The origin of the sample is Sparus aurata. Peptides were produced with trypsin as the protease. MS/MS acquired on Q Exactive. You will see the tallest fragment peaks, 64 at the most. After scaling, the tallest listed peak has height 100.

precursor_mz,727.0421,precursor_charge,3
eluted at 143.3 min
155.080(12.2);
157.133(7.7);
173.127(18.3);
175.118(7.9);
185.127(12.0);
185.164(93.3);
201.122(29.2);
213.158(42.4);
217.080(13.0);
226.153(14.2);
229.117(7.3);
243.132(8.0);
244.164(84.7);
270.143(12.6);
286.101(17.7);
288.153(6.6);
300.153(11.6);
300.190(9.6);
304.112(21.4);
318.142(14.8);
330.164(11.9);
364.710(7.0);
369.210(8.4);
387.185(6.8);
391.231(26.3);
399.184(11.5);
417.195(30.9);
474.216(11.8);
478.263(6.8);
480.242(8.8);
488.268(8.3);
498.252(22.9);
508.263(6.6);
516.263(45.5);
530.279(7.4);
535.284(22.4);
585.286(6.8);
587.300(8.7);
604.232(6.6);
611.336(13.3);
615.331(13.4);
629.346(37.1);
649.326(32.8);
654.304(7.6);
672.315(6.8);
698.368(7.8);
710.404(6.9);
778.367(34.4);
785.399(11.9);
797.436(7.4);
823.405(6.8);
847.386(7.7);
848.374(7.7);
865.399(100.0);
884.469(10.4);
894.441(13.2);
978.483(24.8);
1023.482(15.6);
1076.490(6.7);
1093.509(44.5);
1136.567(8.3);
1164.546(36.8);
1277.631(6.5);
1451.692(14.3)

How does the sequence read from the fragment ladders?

Precursor (3+) at m/z 727.0421: neutral mass 2178.104 Da.

y ladder as read from the C-terminus, with water plus a proton (19.018) as the base:
y2 244.164: +225.146 = a mass that would fit K + P
y3 391.231: +147.067 = F
y4 478.263: +87.032 = S
y5 535.284: +57.021 = G
y6 649.326: +114.042 = N
y7 778.367: +129.041 = E
y8 865.399: +87.032 = S
y9 978.483: +113.084 = L/I
y10 1093.509: +115.026 = D
y11 1164.546: +71.037 = A
y12 1277.631: +113.085 = L/I
y14 1451.692: +174.061 = perhaps S + S
Delta (MH+ - last y): 727.42 = residues not identified by this step

b series read N-terminus first; origin at a proton (1.007):
b2 213.158: +212.151 = a mass that would fit L/I + V
b3 300.190: +87.032 = S
b5 516.263: +216.073 = a mass that would fit D + T, or E + S
b6 629.346: +113.083 = L/I

The complement of y 1451.692 lies 99.08 from b 629.346: V

What the steps support is (212.151 Da)S(216.073 Da)LV(174.061 Da)LADLSENGSF(225.146 Da); they leave the rest open. L is written for L/I.

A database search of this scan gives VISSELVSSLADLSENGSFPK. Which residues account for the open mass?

VI weighs 212.152, for the gap of 212.151.
SE weighs 216.075, for the gap of 216.073.
SS weighs 174.064, for the gap of 174.061.
PK weighs 225.148, for the gap of 225.146.
Calculated mass 2178.106 Da; observed 2178.104 Da.

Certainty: firm, 99%
Peaks accounted for:
m/z 244.164: y(2)
m/z 391.231: y(3)
m/z 478.263: y(4)
m/z 535.284: y(5)
m/z 649.326: y(6)
m/z 778.367: y(7)
m/z 865.399: y(8)
m/z 978.483: y(9)
m/z 1093.509: y(10)
m/z 1164.546: y(11)
m/z 1277.631: y(12)
m/z 1451.692: y(14)
m/z 213.158: b(2)
m/z 300.190: b(3)
m/z 516.263: b(5)
m/z 629.346: b(6)
m/z 226.153: y(2)-18
m/z 847.386: y(8)-18
m/z 848.374: y(8)-17
m/z 1076.490: y(10)-17
m/z 369.210: b(4)-18
m/z 498.252: b(5)-18
m/z 611.336: b(6)-18
m/z 710.404: b(7)-18
m/z 797.436: b(8)-18
m/z 884.469: b(9)-18
m/z 185.164: a(2)
m/z 488.268: a(5)
m/z 157.133: internal-LA-28
m/z 173.127: internal-IS-28
m/z 185.127: internal-LA
m/z 201.122: internal-IS
m/z 217.080: internal-SE
m/z 229.117: internal-DL
m/z 243.132: internal-EL
m/z 270.143: internal-ISS-18
m/z 286.101: internal-SSE-18
m/z 288.153: internal-ISS
m/z 300.153: internal-LAD
m/z 304.112: internal-SSE
m/z 330.164: internal-SEL
m/z 387.185: internal-SLAD
m/z 417.195: internal-ISSE